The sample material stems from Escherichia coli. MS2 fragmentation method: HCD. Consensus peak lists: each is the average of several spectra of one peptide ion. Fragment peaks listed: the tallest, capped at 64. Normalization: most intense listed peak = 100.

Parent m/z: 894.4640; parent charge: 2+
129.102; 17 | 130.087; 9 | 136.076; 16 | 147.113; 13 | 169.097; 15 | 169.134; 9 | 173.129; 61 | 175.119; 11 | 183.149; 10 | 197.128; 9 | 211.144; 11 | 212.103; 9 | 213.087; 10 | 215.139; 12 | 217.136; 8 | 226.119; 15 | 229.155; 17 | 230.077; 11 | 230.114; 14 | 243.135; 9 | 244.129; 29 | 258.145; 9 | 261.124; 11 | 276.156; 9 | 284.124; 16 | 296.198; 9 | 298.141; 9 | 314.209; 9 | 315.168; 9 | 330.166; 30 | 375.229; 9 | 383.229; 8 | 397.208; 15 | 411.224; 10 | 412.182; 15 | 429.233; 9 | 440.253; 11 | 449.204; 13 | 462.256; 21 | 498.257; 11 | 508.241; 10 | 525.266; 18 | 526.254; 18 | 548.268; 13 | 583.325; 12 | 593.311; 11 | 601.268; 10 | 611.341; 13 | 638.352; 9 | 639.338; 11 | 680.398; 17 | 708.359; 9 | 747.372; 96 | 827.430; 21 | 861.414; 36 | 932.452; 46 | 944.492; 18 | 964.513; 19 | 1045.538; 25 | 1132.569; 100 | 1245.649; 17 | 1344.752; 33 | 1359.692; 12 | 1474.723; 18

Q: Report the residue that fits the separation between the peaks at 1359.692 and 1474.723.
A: That is a gap of 115.031, so it matches aspartate (D) (residue mass 115.027).

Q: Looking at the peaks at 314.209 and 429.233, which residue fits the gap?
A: The difference is 115.024, which corresponds to aspartate (D), residue mass 115.027.

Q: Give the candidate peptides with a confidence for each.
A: {"SIIDNISLANPGMSVEK": 0.99}

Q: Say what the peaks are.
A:
129.102 → y1-H2O
130.087 → y1-NH3
147.113 → y1
173.129 → a2
212.103 → int(NP)
230.077 → int(DN)
258.145 → y2-H2O
276.156 → y2
296.198 → b3-H2O
314.209 → b3
315.168 → int(NIS)
375.229 → y3
411.224 → b4-H2O
429.233 → b4
462.256 → y4
525.266 → b5-H2O
526.254 → b5-NH3
601.268 → int(PGMSVE)
638.352 → b6-H2O
639.338 → b6-NH3
747.372 → y7
861.414 → y8
932.452 → y9
1045.538 → y10
1132.569 → y11
1245.649 → y12
1359.692 → y13
1474.723 → y14

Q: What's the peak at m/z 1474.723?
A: mz=1474.723; ion=y14; description=the last 14 residues (DNISLANPGMSVEK), charge 1+